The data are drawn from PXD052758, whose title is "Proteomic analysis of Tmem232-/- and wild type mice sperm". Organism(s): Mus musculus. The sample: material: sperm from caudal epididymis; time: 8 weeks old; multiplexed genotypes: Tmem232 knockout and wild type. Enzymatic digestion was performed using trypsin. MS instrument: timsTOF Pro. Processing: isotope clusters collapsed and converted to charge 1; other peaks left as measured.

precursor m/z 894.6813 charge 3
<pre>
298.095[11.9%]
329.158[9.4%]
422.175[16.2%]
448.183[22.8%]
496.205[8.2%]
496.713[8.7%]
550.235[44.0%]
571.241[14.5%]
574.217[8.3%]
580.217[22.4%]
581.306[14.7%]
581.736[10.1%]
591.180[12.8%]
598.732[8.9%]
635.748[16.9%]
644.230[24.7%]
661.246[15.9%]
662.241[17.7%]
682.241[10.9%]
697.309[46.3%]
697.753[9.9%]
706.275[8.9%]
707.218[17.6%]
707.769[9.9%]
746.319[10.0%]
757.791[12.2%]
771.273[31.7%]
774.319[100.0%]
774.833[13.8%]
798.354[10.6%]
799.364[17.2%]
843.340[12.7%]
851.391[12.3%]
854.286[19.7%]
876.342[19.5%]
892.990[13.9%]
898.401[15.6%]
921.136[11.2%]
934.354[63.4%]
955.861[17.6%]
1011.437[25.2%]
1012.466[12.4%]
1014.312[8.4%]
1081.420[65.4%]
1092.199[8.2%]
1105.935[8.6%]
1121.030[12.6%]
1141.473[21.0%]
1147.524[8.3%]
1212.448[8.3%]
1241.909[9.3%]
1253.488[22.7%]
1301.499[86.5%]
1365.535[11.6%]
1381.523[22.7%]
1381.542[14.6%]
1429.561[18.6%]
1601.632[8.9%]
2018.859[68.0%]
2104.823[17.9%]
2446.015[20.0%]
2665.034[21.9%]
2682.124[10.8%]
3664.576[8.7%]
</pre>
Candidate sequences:
1. C[+57.0215]HESFLC[+57.0215]FN[+0.9840]GQC[+57.0215]MDPTFQC[+57.0215]SR | probable, 95%
Modifications: carbamidomethylation on C1, carbamidomethylation on C7, deamidation on N9, carbamidomethylation on C12 and carbamidomethylation on C19; Formula: C110H160N32O37S5; Theoretical neutral mass: 2681.0226 Da; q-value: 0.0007; From protein: Disintegrin and metalloproteinase domain-containing protein 1b (Adam1b, Q8R534); Position in protein: 494-514; Organism: Mus musculus
Identified fragments:
298.095 → b(2)
422.175 → y(3)
448.183 → FN[+0.9840]GQ internal
496.713 → y(8)-H2O(2+)
550.235 → y(4)
571.241 → y(9)(2+)
598.732 → b(9)(2+)
661.246 → b(5)
697.309 → y(5)
706.275 → y(11)-H2O(2+)
771.273 → b(12)(2+)
774.319 → b(6)
798.354 → y(6)
934.354 → b(7)
1081.420 → b(8)
1141.473 → y(9)
1253.488 → b(10)
1301.499 → y(10)
1381.523 → b(11)
1429.561 → y(11)
1601.632 → y(13)